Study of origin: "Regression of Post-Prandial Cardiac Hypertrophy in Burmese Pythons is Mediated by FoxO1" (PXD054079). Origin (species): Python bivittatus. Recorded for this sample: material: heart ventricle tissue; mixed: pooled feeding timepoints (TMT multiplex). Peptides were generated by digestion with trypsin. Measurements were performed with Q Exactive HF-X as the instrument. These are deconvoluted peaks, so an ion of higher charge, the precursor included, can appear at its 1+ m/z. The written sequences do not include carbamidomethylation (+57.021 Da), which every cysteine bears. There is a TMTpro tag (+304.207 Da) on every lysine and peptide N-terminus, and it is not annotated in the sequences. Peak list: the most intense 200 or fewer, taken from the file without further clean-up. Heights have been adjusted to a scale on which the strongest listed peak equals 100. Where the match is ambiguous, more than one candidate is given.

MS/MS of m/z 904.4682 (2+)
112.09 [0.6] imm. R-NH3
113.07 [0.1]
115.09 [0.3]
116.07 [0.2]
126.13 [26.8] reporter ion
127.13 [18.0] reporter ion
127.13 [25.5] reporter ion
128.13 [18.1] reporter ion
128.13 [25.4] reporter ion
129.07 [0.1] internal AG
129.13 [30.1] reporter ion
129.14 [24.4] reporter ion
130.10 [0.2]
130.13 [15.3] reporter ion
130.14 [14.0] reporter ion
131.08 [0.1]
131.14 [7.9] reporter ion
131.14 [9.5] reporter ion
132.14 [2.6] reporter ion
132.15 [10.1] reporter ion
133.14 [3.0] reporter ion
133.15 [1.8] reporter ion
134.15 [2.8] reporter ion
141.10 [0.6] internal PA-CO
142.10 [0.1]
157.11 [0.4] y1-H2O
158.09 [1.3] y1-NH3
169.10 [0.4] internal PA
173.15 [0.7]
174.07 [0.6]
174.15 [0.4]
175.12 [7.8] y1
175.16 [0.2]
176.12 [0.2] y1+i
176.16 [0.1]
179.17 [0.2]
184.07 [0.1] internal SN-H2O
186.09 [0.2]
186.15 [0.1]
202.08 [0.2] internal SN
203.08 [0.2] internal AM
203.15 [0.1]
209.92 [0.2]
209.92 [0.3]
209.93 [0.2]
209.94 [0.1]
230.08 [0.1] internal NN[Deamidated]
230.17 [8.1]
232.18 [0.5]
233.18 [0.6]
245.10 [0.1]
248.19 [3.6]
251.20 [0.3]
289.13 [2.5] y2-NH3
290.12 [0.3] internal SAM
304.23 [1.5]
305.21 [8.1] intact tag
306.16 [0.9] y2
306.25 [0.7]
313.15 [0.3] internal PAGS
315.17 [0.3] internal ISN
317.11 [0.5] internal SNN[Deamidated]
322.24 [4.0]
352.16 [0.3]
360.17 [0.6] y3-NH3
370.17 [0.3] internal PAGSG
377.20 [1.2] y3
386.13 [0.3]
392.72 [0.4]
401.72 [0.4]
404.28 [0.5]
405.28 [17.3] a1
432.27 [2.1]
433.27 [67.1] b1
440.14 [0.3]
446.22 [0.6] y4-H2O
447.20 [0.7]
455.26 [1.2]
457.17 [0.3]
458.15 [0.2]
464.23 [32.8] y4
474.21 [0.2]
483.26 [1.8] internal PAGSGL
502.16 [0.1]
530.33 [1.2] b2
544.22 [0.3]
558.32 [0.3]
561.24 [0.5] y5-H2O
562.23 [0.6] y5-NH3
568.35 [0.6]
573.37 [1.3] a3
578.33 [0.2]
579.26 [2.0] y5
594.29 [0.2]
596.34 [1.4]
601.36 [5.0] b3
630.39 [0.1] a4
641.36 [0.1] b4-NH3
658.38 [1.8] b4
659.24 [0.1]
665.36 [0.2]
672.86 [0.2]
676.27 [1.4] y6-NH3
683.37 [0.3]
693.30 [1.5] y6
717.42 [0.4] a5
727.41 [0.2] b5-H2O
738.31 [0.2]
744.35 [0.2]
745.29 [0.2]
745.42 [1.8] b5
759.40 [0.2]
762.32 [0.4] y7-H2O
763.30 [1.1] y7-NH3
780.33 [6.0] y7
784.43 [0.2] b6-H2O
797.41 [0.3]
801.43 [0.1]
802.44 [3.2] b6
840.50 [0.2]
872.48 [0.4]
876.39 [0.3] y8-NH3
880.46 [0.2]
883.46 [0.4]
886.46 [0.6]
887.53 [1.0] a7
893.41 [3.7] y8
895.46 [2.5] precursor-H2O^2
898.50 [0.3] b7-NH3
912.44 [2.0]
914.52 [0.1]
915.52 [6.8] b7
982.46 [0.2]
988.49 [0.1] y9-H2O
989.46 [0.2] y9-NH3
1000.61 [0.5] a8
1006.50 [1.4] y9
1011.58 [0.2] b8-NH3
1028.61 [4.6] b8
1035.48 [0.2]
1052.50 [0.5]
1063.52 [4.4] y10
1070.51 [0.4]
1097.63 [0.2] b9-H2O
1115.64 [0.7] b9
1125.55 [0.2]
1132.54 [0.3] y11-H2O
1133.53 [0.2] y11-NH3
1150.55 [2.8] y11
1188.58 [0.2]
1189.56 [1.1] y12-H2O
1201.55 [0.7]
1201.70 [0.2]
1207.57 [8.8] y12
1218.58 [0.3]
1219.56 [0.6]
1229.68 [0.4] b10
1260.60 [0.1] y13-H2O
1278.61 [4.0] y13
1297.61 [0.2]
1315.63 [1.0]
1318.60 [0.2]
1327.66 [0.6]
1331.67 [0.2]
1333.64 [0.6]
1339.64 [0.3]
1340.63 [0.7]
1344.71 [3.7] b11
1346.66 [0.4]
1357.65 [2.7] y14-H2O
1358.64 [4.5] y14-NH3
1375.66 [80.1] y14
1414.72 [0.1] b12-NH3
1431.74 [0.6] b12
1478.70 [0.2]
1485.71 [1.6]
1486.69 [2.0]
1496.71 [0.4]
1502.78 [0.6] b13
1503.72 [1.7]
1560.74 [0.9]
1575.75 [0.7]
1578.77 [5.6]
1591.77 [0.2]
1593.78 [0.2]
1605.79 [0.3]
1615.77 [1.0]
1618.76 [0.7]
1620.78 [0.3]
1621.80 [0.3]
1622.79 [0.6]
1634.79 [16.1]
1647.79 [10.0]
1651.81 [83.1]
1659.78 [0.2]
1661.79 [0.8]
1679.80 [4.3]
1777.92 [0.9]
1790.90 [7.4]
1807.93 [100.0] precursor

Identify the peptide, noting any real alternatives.
QPAGSGLISNN[Deamidated]SAMR, 99%

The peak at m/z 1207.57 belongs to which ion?
m/z 1207.57 is y12: the last 12 residues (GSGLISNNSAMR), charge 1+.

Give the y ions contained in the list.
y1, y2, y3, y4, y5, y6, y7, y8, y9, y10, y11, y12, y13 and y14.

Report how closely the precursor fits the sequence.
The expected m/z is 904.4682, making the error 0.0 ppm.